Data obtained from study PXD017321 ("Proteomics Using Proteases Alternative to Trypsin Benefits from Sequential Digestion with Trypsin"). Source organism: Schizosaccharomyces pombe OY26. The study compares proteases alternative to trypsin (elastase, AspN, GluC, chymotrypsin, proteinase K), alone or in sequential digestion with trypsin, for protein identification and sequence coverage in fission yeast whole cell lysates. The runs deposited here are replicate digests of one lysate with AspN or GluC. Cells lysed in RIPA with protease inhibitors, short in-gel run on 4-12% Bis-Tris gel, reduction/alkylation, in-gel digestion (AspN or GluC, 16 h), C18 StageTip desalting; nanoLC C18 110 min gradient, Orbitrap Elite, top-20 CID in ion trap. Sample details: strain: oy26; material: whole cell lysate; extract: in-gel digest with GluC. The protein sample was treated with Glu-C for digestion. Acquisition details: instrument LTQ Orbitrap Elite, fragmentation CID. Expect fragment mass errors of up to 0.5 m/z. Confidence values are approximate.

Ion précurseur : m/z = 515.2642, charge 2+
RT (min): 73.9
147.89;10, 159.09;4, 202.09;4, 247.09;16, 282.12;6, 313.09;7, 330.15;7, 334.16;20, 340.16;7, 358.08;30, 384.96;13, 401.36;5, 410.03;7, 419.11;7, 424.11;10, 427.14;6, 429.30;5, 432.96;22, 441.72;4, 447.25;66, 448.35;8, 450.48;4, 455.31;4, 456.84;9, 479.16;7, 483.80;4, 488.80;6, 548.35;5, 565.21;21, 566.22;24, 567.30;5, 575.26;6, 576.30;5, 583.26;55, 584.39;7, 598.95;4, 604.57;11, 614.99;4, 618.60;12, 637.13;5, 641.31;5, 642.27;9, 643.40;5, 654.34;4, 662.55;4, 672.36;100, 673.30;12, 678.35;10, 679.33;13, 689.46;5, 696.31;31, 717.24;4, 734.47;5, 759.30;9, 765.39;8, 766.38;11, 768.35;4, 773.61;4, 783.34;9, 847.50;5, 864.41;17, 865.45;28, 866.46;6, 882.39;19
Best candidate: GVNSPGALSVE
Certainty: 99%
Mods: none
Monoisotopic mass: 1028.5138 Da
Mass error: +0.0 ppm
Explained intensity: 72%
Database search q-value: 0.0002
Source protein: Eukaryotic translation initiation factor 3 subunit D (moe1, O94236)
Measured neutral mass: 1028.514 Da
Peak assignments: 147.89 -> y1 | 247.09 -> y2 | 330.15 -> a4 | 334.16 -> y3 | 340.16 -> b4-18 | 358.08 -> b4 | 427.14 -> a5 | 447.25 -> y4 | 448.35 -> y4 13C | 455.31 -> b5 | 565.21 -> b7-18 | 566.22 -> b7-17 | 567.30 -> b7-17 13C | 575.26 -> y6 | 583.26 -> b7 | 584.39 -> b7 13C | 654.34 -> y7-18 | 672.36 -> y7 | 673.30 -> y7 13C | 678.35 -> b8-18 | 679.33 -> b8-17 | 696.31 -> b8 | 759.30 -> y8 | 765.39 -> b9-18 | 766.38 -> b9-17 | 783.34 -> b9 | 864.41 -> b10-18 | 865.45 -> b10-17 | 866.46 -> b10-17 13C | 882.39 -> b10